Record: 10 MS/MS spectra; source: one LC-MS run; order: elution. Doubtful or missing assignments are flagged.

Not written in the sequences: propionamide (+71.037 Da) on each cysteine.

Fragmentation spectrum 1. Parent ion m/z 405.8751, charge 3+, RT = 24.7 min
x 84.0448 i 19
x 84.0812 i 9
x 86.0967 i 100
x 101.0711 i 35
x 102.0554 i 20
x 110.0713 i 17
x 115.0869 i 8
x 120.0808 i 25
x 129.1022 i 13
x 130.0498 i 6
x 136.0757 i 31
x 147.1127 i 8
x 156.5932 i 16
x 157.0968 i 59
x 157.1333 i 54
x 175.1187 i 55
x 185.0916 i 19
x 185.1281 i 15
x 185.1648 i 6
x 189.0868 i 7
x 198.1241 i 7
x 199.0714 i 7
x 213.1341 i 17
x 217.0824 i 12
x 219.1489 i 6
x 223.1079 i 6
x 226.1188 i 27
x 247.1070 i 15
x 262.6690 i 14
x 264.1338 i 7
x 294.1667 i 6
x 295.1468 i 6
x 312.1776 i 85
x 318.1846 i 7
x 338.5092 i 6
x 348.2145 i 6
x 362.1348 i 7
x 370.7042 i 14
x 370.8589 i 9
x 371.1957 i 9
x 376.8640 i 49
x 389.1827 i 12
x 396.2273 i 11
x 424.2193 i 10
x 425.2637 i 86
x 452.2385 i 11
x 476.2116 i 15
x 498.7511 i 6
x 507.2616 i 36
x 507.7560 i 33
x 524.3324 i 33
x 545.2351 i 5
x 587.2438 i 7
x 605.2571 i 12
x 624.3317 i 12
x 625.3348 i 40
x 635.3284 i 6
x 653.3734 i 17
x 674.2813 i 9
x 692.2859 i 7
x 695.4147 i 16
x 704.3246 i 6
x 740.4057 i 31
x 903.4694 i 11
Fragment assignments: {"y1": 175.12, "y2": 312.18, "y2++": 156.59, "y3": 425.26, "y3++": 213.13, "y4": 524.33, "y4++": 262.67, "y5": 653.37, "y6": 740.41, "y6++": 370.70, "y7": 903.47, "y7++": 452.24, "y9+++": 376.86, "b2": 185.09, "b4": 476.21, "b6": 692.29, "y2-H2O": 294.17, "y2-NH3": 295.15, "y8-H2O++": 507.26, "y8-NH3++": 507.76, "b5-H2O": 545.24, "b6-H2O": 674.28, "a2": 157.10, "internal SQ(+0.98)-CO": 189.09, "internal PQ-CO": 198.12, "internal SQ(+0.98)-H2O": 199.07, "internal SQ(+0.98)": 217.08, "internal PQ": 226.12, "internal PQY": 389.18, "internal PQYSQ(+0.98)": 605.26, "internal PQYSQ(+0.98)V": 704.32, "imm. Q-NH3": 84.04, "imm. L/I": 86.10, "imm. Q": 101.07, "imm. H": 110.07, "imm. Y": 136.08}
Potential peptides:
#1 SPQYSQ(+0.98)VIHR - 99%
Theoretical neutral mass: 1214.6044 Da | Observed mass: 1214.603 Da

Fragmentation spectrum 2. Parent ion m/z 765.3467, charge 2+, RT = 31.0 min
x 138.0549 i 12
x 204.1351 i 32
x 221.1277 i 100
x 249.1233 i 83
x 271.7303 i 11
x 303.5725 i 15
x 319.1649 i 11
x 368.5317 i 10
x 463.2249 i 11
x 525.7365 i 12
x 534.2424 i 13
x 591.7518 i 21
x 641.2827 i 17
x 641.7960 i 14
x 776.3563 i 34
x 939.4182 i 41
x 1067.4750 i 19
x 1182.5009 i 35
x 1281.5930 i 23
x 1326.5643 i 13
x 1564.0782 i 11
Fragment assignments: {"y2": 204.14, "y3": 319.16, "y7": 776.36, "y8": 939.42, "y9": 1067.48, "y9++": 534.24, "y10": 1182.50, "y10++": 591.75, "y11": 1281.59, "y11++": 641.28, "b2": 249.12, "b4": 463.22, "b11": 1326.56, "y9-NH3++": 525.74, "a2": 221.13}
Potential peptides:
#1 TFVDQYGQ(+0.98)RDDGK - 90%
Theoretical neutral mass: 1528.6794 Da | Observed mass: 1528.679 Da

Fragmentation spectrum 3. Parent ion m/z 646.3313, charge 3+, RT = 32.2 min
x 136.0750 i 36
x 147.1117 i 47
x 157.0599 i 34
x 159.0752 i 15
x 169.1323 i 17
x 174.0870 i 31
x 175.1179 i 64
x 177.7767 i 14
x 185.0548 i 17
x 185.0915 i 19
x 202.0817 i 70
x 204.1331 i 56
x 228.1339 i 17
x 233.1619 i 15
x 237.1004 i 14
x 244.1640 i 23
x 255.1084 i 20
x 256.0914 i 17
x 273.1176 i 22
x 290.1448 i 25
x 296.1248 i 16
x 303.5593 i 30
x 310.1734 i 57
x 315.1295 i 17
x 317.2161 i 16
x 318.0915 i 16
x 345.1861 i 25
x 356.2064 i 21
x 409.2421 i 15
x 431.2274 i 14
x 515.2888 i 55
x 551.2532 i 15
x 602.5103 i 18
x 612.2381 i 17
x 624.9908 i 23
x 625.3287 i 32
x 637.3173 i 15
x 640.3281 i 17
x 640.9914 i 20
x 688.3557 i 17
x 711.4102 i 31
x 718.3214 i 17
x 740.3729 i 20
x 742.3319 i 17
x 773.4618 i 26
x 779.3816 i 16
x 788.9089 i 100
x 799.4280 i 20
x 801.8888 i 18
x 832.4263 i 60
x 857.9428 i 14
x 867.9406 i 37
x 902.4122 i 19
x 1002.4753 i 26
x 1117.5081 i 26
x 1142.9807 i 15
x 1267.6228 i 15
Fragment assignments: {"y1": 147.11, "y2": 310.17, "y3": 409.24, "y13++": 788.91, "y14++": 832.43, "y15++": 867.94, "b2": 202.08, "b3": 273.12, "y11-NH3++": 688.36, "b2-NH3": 185.05, "b3-H2O": 255.11, "b3-NH3": 256.09, "a2": 174.09, "imm. Y": 136.08}
Potential peptides:
#1 NSASPSELNEKQELVYK selected as M+1 - 90%
Theoretical neutral mass: 1934.9585 Da | Observed mass: 1935.972 Da (M+1 peak)

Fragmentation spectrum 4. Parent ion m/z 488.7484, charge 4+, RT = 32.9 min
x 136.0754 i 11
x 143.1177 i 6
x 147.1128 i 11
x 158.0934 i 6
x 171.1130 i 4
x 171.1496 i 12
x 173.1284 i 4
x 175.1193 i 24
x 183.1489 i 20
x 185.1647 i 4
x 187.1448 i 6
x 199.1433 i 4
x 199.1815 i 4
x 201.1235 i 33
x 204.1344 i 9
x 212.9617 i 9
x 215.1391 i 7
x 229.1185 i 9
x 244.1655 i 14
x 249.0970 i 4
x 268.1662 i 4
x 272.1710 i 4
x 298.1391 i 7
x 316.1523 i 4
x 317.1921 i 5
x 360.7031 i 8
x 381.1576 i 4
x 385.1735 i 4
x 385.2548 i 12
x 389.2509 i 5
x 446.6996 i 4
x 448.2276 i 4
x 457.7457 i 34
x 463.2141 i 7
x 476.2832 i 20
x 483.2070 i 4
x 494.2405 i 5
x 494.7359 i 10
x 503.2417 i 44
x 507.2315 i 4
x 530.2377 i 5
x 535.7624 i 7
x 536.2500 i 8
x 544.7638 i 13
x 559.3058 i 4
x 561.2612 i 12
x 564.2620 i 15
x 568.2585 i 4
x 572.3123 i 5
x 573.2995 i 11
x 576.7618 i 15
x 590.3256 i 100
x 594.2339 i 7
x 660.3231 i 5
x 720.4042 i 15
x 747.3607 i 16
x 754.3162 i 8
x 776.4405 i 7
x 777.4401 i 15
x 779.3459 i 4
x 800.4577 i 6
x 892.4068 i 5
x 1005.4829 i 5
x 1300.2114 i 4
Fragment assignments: {"y1": 175.12, "y3": 389.25, "y4": 476.28, "y5": 590.33, "y7": 800.46, "y10++": 559.31, "b7": 892.41, "b7++": 446.70, "b7+++": 298.14, "b8": 1005.48, "b8++": 503.24, "b9++": 576.76, "y1-NH3": 158.09, "y5-H2O": 572.31, "y5-NH3": 573.30, "b8-H2O++": 494.24, "b8-NH3++": 494.74, "internal GL-CO": 143.12, "internal GL": 171.11, "internal TL-CO": 187.14, "internal TL": 215.14, "imm. Y": 136.08}
Potential peptides:
#1 FKH(+15.99)ENYGLM(+15.99)PLNSTLR - 70%
Observed mass: 1950.964 Da

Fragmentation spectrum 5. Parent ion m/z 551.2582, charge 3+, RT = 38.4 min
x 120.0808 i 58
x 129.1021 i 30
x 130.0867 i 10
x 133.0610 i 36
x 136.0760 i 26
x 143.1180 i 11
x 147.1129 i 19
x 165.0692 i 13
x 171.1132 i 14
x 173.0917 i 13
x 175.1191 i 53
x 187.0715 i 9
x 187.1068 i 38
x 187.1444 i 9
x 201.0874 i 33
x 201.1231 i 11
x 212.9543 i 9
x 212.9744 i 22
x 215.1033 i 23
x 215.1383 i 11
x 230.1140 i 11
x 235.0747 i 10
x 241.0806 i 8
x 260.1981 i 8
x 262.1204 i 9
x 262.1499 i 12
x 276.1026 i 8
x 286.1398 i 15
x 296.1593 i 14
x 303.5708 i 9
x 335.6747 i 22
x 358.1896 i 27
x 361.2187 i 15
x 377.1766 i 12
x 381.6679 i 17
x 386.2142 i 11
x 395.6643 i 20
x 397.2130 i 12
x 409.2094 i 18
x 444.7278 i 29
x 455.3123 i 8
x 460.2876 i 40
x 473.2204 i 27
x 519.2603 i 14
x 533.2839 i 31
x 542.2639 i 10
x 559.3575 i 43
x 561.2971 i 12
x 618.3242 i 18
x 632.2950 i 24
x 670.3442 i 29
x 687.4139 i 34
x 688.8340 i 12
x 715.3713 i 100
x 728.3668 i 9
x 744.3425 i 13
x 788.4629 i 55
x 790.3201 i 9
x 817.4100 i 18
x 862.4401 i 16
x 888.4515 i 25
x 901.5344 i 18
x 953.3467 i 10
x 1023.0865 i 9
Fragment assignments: {"y1": 175.12, "y3": 377.18, "y5": 561.30, "y6": 618.32, "y7": 715.37, "y7++": 358.19, "y8": 862.44, "y11++": 632.30, "y12++": 688.83, "b2": 276.10, "b6": 790.32, "b6++": 395.66, "y10-NH3++": 542.26, "y13-NH3++": 744.34, "imm. F": 120.08}
Potential peptides:
#1 M(+15.99)QIM(+31.99)THFPGAISDR - 90%
Theoretical neutral mass: 1650.7494 Da | Observed mass: 1650.753 Da

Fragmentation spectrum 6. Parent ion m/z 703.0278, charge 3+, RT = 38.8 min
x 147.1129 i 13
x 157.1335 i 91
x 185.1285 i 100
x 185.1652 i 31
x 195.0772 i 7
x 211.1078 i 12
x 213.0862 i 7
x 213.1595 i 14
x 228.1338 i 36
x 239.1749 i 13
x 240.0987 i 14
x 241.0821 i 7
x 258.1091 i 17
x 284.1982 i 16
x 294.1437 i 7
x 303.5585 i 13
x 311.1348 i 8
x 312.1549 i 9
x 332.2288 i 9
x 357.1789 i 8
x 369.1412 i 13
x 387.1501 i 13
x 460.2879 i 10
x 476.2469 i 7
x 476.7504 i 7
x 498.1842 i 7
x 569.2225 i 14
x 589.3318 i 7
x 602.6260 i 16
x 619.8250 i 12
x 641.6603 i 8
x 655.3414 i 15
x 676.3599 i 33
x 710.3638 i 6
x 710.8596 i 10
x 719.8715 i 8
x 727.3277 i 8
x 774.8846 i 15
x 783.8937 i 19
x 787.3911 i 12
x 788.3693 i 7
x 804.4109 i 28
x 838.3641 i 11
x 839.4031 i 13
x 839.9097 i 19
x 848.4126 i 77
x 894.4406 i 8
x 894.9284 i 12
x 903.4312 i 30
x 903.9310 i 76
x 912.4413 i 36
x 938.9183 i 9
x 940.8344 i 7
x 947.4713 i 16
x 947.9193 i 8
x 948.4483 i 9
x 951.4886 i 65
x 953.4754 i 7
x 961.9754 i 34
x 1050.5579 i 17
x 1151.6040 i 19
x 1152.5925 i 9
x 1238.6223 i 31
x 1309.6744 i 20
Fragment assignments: {"y1": 147.11, "y3": 332.23, "y4": 460.29, "y5": 589.33, "y6": 676.36, "y8": 951.49, "y8++": 476.25, "y9": 1050.56, "y10": 1151.60, "y11++": 619.83, "y12": 1309.67, "y12++": 655.34, "y14++": 783.89, "y15++": 848.41, "y16++": 912.44, "y17++": 961.98, "b2": 185.13, "b3": 284.20, "y7-NH3": 787.39, "y13-H2O++": 710.36, "y13-NH3++": 710.86, "y14-H2O++": 774.88, "y15-H2O++": 839.40, "y16-H2O++": 903.43, "y16-NH3++": 903.93, "a2": 157.13, "internal LV-CO": 185.17, "internal LV": 213.16, "internal VQ": 228.13, "internal QE-H2O": 240.10, "internal QE": 258.11, "internal VQE": 357.18, "internal QEE-H2O": 369.14, "internal QEE": 387.15, "y8++ isotope": 476.75, "y15-H2O++ isotope": 839.91}
Potential peptides:
#1 ALVQEEQASTVFQSEQGKK - 99%
Theoretical neutral mass: 2106.0593 Da | Observed mass: 2106.062 Da

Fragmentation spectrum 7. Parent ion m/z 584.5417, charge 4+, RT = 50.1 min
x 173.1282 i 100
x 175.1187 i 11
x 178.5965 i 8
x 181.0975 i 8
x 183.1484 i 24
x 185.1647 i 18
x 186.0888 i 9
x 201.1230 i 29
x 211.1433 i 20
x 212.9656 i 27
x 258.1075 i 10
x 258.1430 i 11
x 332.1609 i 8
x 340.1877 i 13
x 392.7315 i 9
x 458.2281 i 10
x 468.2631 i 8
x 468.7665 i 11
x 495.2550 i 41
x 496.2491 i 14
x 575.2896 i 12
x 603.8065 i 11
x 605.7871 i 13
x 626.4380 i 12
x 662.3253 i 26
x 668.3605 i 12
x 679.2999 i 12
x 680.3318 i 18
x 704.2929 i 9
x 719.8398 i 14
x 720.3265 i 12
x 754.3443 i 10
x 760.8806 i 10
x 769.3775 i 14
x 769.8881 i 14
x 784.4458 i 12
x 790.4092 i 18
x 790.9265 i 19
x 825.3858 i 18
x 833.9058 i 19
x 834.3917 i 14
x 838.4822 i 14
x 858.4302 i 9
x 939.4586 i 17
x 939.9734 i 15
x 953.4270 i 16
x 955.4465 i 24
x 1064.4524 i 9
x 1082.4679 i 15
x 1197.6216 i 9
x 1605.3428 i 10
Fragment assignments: {"y5": 495.26, "y7": 680.33, "y10": 953.43, "y11": 1082.47, "y12++": 605.79, "y13++": 662.33, "y14++": 719.84, "y15++": 769.38, "y16++": 833.91, "b2": 201.12, "b3": 258.14, "b5": 458.23, "b7": 668.36, "y7-NH3++": 332.16, "y11-H2O": 1064.45, "y16-NH3++": 825.39, "b19-H2O++": 939.97, "a2": 173.13, "internal PL-CO": 183.15, "internal GQ": 186.09, "internal PL": 211.14, "internal GAE": 258.11, "internal EPL": 340.19}
Potential peptides:
#1 SLGAEPLEVDLKESGEGQGGYAK selected as M+1 - 99%
Theoretical neutral mass: 2333.1387 Da | Observed mass: 2334.138 Da (M+1 peak)

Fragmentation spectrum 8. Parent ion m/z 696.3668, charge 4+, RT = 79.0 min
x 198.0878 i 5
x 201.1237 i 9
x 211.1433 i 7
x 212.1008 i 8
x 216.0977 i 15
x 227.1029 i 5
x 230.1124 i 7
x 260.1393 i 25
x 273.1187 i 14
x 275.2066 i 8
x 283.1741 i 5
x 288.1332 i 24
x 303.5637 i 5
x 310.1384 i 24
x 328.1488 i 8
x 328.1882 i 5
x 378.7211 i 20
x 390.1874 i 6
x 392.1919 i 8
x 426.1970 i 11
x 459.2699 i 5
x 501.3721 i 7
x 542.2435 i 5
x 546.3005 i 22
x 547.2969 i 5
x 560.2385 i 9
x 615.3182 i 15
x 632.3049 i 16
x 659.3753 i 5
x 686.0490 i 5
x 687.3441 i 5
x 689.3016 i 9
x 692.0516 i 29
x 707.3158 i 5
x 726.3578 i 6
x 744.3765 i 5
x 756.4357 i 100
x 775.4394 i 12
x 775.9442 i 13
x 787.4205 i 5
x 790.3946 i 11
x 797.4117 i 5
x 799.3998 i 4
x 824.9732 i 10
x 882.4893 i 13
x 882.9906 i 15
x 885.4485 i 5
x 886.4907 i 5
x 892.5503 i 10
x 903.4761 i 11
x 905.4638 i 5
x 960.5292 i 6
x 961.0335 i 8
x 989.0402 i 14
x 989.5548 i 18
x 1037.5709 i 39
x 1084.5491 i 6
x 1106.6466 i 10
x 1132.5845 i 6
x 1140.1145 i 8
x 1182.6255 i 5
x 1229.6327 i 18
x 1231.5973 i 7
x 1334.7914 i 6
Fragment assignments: {"y2": 275.21, "y4": 501.37, "y7": 892.55, "y9": 1106.65, "y13++": 775.44, "y14++": 824.97, "y15++": 882.49, "y17++": 960.53, "y18++": 989.04, "y19++": 1037.57, "y19+++": 692.05, "b2": 288.13, "b5": 560.24, "b6": 707.32, "b5-H2O": 542.24, "b6-H2O": 689.30, "a2": 260.14, "internal PGG": 212.10, "internal SQG": 273.12, "internal PGGVD": 426.20, "y13++ isotope": 775.94, "y15++ isotope": 882.99, "y17++ isotope": 961.03}
Potential peptides:
#1 TWSQGFPGGVDVSEVKDVYLDLLKK selected as M+2 - 99%
Theoretical neutral mass: 2779.4432 Da | Observed mass: 2781.438 Da (M+2 peak)

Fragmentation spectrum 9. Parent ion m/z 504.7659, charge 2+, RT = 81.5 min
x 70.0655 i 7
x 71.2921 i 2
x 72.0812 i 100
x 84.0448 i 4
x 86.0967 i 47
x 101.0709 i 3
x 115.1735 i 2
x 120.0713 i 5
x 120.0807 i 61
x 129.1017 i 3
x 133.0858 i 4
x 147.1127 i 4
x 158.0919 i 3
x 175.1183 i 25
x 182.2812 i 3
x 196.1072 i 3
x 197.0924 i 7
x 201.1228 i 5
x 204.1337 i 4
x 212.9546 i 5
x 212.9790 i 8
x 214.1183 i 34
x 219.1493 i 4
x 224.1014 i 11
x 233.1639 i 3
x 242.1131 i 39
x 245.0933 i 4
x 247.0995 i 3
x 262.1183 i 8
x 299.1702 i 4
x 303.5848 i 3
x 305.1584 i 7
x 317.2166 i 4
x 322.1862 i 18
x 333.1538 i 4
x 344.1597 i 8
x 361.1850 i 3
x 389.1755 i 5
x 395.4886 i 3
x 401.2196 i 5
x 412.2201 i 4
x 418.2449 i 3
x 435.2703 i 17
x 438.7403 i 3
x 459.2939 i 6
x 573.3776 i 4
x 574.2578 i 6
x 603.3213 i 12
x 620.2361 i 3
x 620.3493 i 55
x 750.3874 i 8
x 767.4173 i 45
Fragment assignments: {"y1": 175.12, "y2": 322.19, "y3": 435.27, "y5": 620.35, "y6": 767.42, "b2": 242.11, "b5": 574.26, "y1-NH3": 158.09, "y2-NH3": 305.16, "y3-NH3": 418.24, "y5-NH3": 603.32, "y6-NH3": 750.39, "b2-H2O": 224.10, "a2": 214.12, "a3": 361.19, "internal FN": 262.12, "internal NAL": 299.17, "internal FNA": 333.15, "imm. V": 72.08, "imm. L/I": 86.10, "imm. F": 120.08}
Potential peptides:
#1 (+27.99)-NVFNALFR - 80%
#2 SGPFGQIFR - 10%
Observed mass: 1007.517 Da

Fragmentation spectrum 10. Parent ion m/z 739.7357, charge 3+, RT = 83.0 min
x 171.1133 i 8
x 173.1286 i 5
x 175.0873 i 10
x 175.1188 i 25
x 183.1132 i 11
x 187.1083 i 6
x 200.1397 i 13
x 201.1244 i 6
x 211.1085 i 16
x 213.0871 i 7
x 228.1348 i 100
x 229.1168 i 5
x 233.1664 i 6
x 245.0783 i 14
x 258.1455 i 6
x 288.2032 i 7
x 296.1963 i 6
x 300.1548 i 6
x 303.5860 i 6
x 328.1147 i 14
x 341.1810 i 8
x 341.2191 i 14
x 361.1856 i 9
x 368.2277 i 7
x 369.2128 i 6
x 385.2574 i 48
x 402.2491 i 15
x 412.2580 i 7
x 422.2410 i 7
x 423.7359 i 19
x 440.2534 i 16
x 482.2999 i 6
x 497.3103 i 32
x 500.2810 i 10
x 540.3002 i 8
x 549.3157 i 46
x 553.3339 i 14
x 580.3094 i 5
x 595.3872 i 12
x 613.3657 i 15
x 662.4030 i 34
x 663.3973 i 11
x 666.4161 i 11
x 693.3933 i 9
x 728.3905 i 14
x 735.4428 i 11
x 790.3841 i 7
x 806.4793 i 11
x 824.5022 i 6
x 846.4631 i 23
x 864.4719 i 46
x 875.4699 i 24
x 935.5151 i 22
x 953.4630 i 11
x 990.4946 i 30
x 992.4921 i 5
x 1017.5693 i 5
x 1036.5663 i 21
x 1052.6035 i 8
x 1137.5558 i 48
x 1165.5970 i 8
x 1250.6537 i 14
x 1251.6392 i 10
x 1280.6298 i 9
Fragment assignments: {"y1": 175.12, "y2": 288.20, "y3": 402.25, "y4": 549.32, "y5": 662.40, "y6": 864.47, "y7": 935.52, "y8": 1036.57, "y9": 1165.60, "y10": 1280.63, "b4": 341.18, "b5": 440.25, "b6": 553.33, "b7": 666.42, "b9": 824.50, "b11": 1052.60, "b5-H2O": 422.24, "b8-H2O": 735.44, "b9-H2O": 806.48, "a5": 412.26, "internal ALD": 300.15, "internal PTAV": 369.21, "internal PTAVL": 482.30, "internal PTAVLL": 595.39}
Potential peptides:
#1 APTAVLLSALDETAW(+15.99)LFNLR - 90%
Theoretical neutral mass: 2216.1841 Da | Observed mass: 2216.185 Da

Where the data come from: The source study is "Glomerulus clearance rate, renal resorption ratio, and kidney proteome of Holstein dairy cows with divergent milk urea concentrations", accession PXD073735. Organism: Bos taurus. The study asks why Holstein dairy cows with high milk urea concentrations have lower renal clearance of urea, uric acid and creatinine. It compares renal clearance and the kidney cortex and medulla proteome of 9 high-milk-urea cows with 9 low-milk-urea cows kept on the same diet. The digestion used trypsin. Instrument of acquisition: Q Exactive HF.